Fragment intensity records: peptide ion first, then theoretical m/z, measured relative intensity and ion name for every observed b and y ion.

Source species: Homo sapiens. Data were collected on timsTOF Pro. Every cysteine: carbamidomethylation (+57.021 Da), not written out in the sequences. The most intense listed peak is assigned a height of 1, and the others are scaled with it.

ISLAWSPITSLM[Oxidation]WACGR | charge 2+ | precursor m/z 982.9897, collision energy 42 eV
> 1580.735 0.08 <y13>
> 1394.656 0.59 <y12>
> 1307.624 0.72 <y11>
> 1169.656 0.07 <b11>
> 1097.487 0.45 <y9>
> 1056.572 0.35 <b10>
> 996.439 0.67 <y8>
> 969.540 0.41 <b9>
> 909.407 0.26 <y7>
> 868.493 0.49 <b8>
> 796.323 0.52 <y6>
> 755.409 0.36 <b7>
> 658.356 0.81 <b6>
> 649.287 0.60 <y5>
> 571.324 0.41 <b5>
> 463.208 1.00 <y4>
> 392.171 0.32 <y3>
> 385.245 0.57 <b4>
> 314.207 0.34 <b3>
> 232.140 0.43 <y2>

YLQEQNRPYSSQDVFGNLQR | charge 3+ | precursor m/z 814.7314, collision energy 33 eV
> 1510.729 0.03 <y13>
> 1494.697 0.07 <b12>
> 1413.676 0.07 <y12>
> 1366.639 0.07 <b11>
> 1250.612 0.11 <y11>
> 1192.575 0.08 <b9>
> 1163.580 0.14 <y10>
> 1140.062 0.13 <y19++>
> 1134.538 0.18 <b19++>
> 1083.520 0.52 <y18++>
> 1076.548 0.06 <y9>
> 1070.508 0.17 <b18++>
> 1029.511 0.11 <b8>
> 1019.490 0.36 <y17++>
> 956.945 0.32 <b16++>
> 954.969 0.58 <y16++>
> 948.490 0.27 <y8>
> 932.458 0.28 <b7>
> 928.434 0.21 <b15++>
> 890.940 0.25 <y15++>
> 854.900 0.27 <b14++>
> 833.918 0.10 <y14++>
> 833.463 0.21 <y7>
> 805.366 0.40 <b13++>
> 776.357 0.07 <b6>
> 755.868 0.15 <y13++>
> 747.852 0.21 <b12++>
> 734.394 1.00 <y6>
> 683.823 0.18 <b11++>
> 662.314 0.30 <b5>
> 640.307 0.18 <b10++>
> 625.810 0.21 <y11++>
> 596.791 0.27 <b9++>
> 587.326 0.71 <y5>
> 582.294 0.22 <y10++>
> 538.778 0.23 <y9++>
> 534.256 0.34 <b4>
> 530.305 0.25 <y4>
> 466.733 0.14 <b7++>
> 417.235 0.22 <y7++>
> 416.262 0.23 <y3>
> 405.213 0.35 <b3>
> 367.701 0.09 <y6++>
> 303.178 0.32 <y2>
> 277.155 0.32 <b2>

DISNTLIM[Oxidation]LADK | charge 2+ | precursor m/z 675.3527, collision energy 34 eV
> 1121.587 0.18 <y10>
> 1034.555 0.27 <y9>
> 1017.529 0.10 <b9>
> 920.512 0.22 <y8>
> 819.464 0.37 <y7>
> 757.409 0.22 <b7>
> 706.380 0.23 <y6>
> 644.325 0.21 <b6>
> 593.296 0.39 <y5>
> 531.241 0.37 <b5>
> 446.261 1.00 <y4>
> 430.193 0.32 <b4>
> 333.177 0.23 <y3>
> 316.150 0.41 <b3>
> 262.140 0.81 <y2>
> 229.118 0.11 <b2>

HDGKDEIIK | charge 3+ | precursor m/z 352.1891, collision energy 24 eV
> 795.363 0.27 <b7>
> 682.279 0.76 <b6>
> 502.324 0.65 <y4>
> 438.210 0.60 <b4>
> 398.185 0.57 <b7++>
> 310.115 0.48 <b3>
> 260.197 0.88 <y2>
> 253.093 1.00 <b2>

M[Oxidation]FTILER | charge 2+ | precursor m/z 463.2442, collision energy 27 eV
> 778.446 0.29 <y6>
> 631.377 0.76 <y5>
> 530.330 1.00 <y4>
> 509.243 0.20 <b4>
> 417.246 0.77 <y3>
> 396.159 0.27 <b3>
> 304.162 0.46 <y2>
> 295.111 0.36 <b2>

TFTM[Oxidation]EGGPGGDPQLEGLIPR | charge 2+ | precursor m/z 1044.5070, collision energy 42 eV
> 1022.599 0.27 <y9>
> 925.547 0.47 <y8>
> 797.488 0.68 <y7>
> 740.292 0.43 <b7>
> 684.404 0.21 <y6>
> 626.249 0.45 <b5>
> 555.361 1.00 <y5>
> 385.256 0.27 <y3>

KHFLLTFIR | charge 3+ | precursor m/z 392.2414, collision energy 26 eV
> 909.556 0.12 <y7>
> 762.487 0.20 <y6>
> 649.403 0.49 <y5>
> 639.398 0.57 <b5>
> 536.319 1.00 <y4>
> 526.314 0.41 <b4>
> 435.271 0.53 <y3>
> 413.230 0.39 <b3>
> 325.205 0.47 <y5++>
> 288.203 0.68 <y2>
> 266.161 0.09 <b2>

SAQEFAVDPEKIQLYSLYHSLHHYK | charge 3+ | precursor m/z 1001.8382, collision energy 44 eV
> 1221.134 0.46 <y20++>
> 1185.616 0.64 <y19++>
> 1136.081 0.80 <y18++>
> 1110.552 0.42 <b19++>
> 1078.568 0.48 <y17++>
> 844.931 0.50 <y13++>
> 784.410 0.78 <y6>
> 778.901 0.56 <b14++>
> 733.352 0.34 <b7>
> 642.828 1.00 <y10++>
> 634.283 0.47 <b6>
> 563.246 0.33 <b5>
> 447.235 0.34 <y3>
> 416.178 0.47 <b4>

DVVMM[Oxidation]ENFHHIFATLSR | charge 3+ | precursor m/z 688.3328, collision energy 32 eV
> 1081.590 0.07 <y9>
> 944.531 0.53 <y8>
> 924.948 0.47 <y15++>
> 875.414 1.00 <y14++>
> 844.882 0.41 <b14++>
> 809.893 0.63 <y13++>
> 807.472 0.25 <y7>
> 736.376 0.58 <y12++>
> 694.388 0.30 <y6>
> 671.854 0.59 <y11++>
> 628.763 0.47 <b10++>
> 592.247 0.26 <b5>
> 547.320 0.40 <y5>
> 541.299 0.77 <y9++>
> 476.283 0.41 <y4>
> 472.769 0.39 <y8++>
> 445.212 0.47 <b4>
> 314.171 0.60 <b3>
> 262.151 0.40 <y2>

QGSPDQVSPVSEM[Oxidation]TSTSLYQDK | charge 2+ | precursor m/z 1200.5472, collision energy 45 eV
> 1688.768 0.16 <y15>
> 1601.736 0.20 <y14>
> 1405.615 0.07 <y12>
> 1318.583 0.28 <y11>
> 1211.554 0.07 <b12>
> 1189.541 0.32 <y10>
> 1082.511 0.32 <b11>
> 1042.505 0.16 <y9>
> 995.479 0.07 <b10>
> 941.457 0.31 <y8>
> 854.425 0.16 <y7>
> 799.358 0.45 <b8>
> 753.378 0.70 <y6>
> 712.326 0.41 <b7>
> 666.346 0.41 <y5>
> 613.258 0.39 <b6>
> 553.262 1.00 <y4>
> 485.199 0.31 <b5>
> 390.198 0.37 <y3>
> 273.119 0.30 <b3>
> 262.140 0.28 <y2>

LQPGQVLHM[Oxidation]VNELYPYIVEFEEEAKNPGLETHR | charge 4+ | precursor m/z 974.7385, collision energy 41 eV
> 1475.767 0.12 <b13>
> 1380.687 0.57 <y12>
> 1332.153 0.36 <y22++>
> 1267.632 0.42 <y21++>
> 1251.644 0.10 <y11>
> 1233.641 0.41 <b11>
> 1211.090 0.63 <y20++>
> 1129.558 0.36 <y19++>
> 1122.601 0.30 <y10>
> 1120.575 0.10 <b19++>
> 1081.032 0.39 <y18++>
> 1056.053 0.42 <b18++>
> 1051.564 0.24 <y9>
> 999.500 0.72 <y17++>
> 942.958 0.35 <y16++>
> 923.469 0.36 <y8>
> 893.424 0.51 <y15++>
> 828.902 0.48 <y14++>
> 819.919 0.50 <b14++>
> 809.426 0.40 <y7>
> 755.368 0.51 <y13++>
> 738.387 0.54 <b13++>
> 736.435 0.39 <b7>
> 690.847 1.00 <y12++>
> 681.845 0.48 <b12++>
> 655.352 0.79 <y5>
> 626.326 0.73 <y11++>
> 623.351 0.28 <b6>
> 561.804 0.70 <y10++>
> 542.268 0.38 <y4>
> 526.286 0.21 <y9++>
> 510.768 0.75 <b9++>
> 413.226 0.74 <y3>
> 405.217 0.49 <y7++>
> 339.203 0.19 <b3>
> 312.178 0.41 <y2>
> 242.150 0.88 <b2>

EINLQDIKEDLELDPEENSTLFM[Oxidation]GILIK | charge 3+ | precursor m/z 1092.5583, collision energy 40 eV
> 1440.722 0.53 <b12>
> 1225.622 0.40 <y21++>
> 1220.092 0.59 <b21++>
> 1161.575 0.66 <y20++>
> 1138.654 0.43 <y10>
> 1113.026 0.30 <b19++>
> 1083.568 0.29 <b9>
> 1051.622 0.48 <y9>
> 1012.489 0.34 <b17++>
> 982.998 0.78 <y17++>
> 954.525 0.33 <b8>
> 950.574 0.43 <y8>
> 918.477 0.27 <y16++>
> 861.935 0.40 <y15++>
> 837.490 0.66 <y7>
> 834.920 0.69 <b14++>
> 826.430 0.67 <b7>
> 804.421 0.87 <y14++>
> 720.864 1.00 <b12++>
> 713.346 0.57 <b6>
> 543.386 0.60 <y5>
> 486.365 0.79 <y4>
> 373.281 0.97 <y3>
> 357.177 0.69 <b3>

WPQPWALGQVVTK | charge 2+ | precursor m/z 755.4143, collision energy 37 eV
> 1323.742 0.17 <y12>
> 1262.668 0.24 <b11>
> 1226.689 0.42 <y11>
> 1163.600 0.15 <b10>
> 1098.631 0.33 <y10>
> 1064.531 0.27 <b9>
> 1001.578 0.20 <y9>
> 936.473 0.12 <b8>
> 879.451 0.38 <b7>
> 815.499 0.43 <y8>
> 766.367 0.27 <b6>
> 744.461 0.33 <y7>
> 695.330 0.38 <b5>
> 631.377 0.45 <y6>
> 574.356 0.18 <y5>
> 509.251 0.35 <b4>
> 446.297 0.13 <y4>
> 412.198 1.00 <b3>
> 347.229 0.38 <y3>
> 284.139 0.52 <b2>
> 248.160 0.58 <y2>

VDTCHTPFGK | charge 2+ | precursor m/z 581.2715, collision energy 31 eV
> 1062.467 0.15 <y9>
> 1015.430 0.05 <b9>
> 958.409 0.13 <b8>
> 947.440 0.22 <y8>
> 846.393 0.24 <y7>
> 811.340 0.18 <b7>
> 714.288 0.24 <b6>
> 686.362 0.53 <y6>
> 613.240 0.27 <b5>
> 549.303 0.40 <y5>
> 476.181 0.07 <b4>
> 448.255 1.00 <y4>
> 351.203 0.11 <y3>
> 316.150 0.06 <b3>
> 204.134 0.11 <y2>